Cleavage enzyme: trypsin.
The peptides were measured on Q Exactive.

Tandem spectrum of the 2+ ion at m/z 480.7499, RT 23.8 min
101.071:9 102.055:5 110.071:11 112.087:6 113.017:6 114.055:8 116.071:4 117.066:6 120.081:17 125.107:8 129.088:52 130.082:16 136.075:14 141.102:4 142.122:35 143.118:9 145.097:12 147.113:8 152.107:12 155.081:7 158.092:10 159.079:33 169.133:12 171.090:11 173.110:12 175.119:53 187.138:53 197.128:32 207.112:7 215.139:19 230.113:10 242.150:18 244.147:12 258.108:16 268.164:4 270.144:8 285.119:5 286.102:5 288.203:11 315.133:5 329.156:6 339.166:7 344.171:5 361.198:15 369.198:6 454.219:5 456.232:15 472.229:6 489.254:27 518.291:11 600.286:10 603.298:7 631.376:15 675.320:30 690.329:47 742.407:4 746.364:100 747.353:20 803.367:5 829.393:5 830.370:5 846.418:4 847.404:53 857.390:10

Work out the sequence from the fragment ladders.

The precursor sits at m/z 480.7499 with charge 2+, so the neutral mass is 959.485 Da.

y-ion series, C-terminus onward, starting at 19.018 (water plus a proton):
y1 175.119: +156.101 = R
y2 361.198: +186.079 = W
y3 489.254: +128.056 = Q
y4 675.320: +186.066 = E(+57.02)
y5 746.364: +71.044 = A
y6 847.404: +101.040 = T
Final y -> MH+: 113.09 = L/I

Peptide matched to the spectrum: LTAE[Carbamidomethyl]QWR, computed mass 959.482 Da. Caveat: nothing in these steps tells L from I.

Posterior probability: 90%
Matched peaks: 101.071: immonium Q, 112.087: immonium R-NH3, 158.092: y1-NH3+, 175.119: y1+, 197.128: b2-H2O+, 215.139: b2+, 268.164: b3-H2O+, 329.156: y4-H2O++, 344.171: y2-NH3+, 361.198: y2+, 472.229: parent-NH3++, 489.254: y3+, 675.320: y4+, 746.364: y5+, 829.393: y6-H2O+, 830.370: y6-NH3+, 847.404: y6+